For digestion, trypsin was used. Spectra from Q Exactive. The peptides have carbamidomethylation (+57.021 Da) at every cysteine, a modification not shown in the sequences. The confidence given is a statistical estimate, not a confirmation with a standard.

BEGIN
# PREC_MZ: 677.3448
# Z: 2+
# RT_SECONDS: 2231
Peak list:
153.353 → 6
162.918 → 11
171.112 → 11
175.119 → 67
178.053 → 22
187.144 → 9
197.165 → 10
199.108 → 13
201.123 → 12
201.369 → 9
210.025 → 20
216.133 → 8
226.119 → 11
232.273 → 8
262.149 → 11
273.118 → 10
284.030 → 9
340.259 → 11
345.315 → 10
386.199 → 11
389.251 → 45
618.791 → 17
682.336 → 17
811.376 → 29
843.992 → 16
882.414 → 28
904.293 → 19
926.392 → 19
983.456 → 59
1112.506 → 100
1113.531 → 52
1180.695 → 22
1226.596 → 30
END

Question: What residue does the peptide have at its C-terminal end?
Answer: Arginine (R)

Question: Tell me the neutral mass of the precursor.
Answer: The calculation (m/z − 1.00728) × 2 returns 1352.675 Da.

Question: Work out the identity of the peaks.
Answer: {"175.119": "y(1)+", "389.251": "y(3)+", "811.376": "y(6)+", "882.414": "y(7)+", "983.456": "y(8)+", "1112.506": "y(9)+"}

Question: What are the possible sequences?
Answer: KIETACFDTIR [0.99]